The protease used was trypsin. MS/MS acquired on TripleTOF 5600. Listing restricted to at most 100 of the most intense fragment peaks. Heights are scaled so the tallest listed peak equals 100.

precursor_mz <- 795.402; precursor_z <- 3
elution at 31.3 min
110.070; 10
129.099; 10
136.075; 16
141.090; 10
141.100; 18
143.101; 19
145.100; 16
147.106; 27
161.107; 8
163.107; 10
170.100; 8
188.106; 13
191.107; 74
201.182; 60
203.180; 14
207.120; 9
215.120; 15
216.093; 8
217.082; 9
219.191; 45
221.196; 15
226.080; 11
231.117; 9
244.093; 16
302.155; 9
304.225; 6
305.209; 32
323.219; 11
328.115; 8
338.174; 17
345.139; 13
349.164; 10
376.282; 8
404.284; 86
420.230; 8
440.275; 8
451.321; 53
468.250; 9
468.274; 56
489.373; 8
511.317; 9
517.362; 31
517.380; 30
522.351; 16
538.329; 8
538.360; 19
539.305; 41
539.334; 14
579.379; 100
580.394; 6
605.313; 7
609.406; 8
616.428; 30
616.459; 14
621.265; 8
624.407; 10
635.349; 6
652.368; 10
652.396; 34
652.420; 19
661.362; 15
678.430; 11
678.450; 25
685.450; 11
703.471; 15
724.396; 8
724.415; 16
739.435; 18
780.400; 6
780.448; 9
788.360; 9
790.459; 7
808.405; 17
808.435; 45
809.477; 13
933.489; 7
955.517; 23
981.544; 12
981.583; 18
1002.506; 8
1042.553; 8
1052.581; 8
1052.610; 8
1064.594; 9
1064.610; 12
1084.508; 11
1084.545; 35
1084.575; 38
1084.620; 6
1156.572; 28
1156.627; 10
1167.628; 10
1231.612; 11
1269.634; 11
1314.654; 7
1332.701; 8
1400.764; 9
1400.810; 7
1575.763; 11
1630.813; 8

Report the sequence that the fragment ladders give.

Precursor (3+) at m/z 795.402: neutral mass 2383.184 Da.

The y-ion series, read from the C-terminus, with a start of 19.018 (water plus a proton):
y1 451.321: +432.303 = K(+304.21)
y2 522.351: +71.030 = A
y3 579.379: +57.028 = G
y4 678.450: +99.071 = V
y5 809.477: +131.027 = M
y7 1052.581: +243.104 = a mass that would fit D + Q, or E + N, or G + W
Whole peptide (MH+) minus the last y ion: 1331.61 = a gap (residues unknown)

Reading the b ions from the N-terminus, with a proton (1.007) as the start:
b1 468.274: +467.267 = Y with the terminal +304.21
b2 539.305: +71.031 = A
b3 652.396: +113.091 = L/I
b4 739.435: +87.039 = S
b6 955.517: +216.082 = a mass that would fit D + T, or E + S
b7 1084.545: +129.028 = E
b8 1231.612: +147.067 = F
b ion 1575.763: +344.151 = a gap (residues unknown)

Between the cleavages of b 1231.612 and y 1052.581, by the precursor mass: 101.01 = T

Combined: (+304.21)-YALS<216.082>EFT<243.104>MVGAK(+304.21). These steps give only the mass of each gap. Each L may be isoleucine.

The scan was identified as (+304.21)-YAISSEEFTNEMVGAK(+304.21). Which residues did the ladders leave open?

The gap of 216.082 is SE, calculated 216.075.
The gap of 243.104 is NE, calculated 243.086.
Total: 2383.219 Da calculated, 2383.184 Da from the precursor.

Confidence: 0.99
Annotation:
Imm-Y 136.075
int(TNE) 345.139
a1+ 440.275
y1+ 451.321
b1+ 468.274
a2+ 511.317
y2+ 522.351
b2+ 539.305
y3+ 579.379
a3+ 624.407
b3+ 652.396
y4+ 678.450
b4+ 739.435
b5-H2O+ 808.435
y5+ 809.477
b6+ 955.517
y7+ 1052.581
b7+ 1084.545
b8+ 1231.612
b9-H2O+ 1314.654
b11+ 1575.763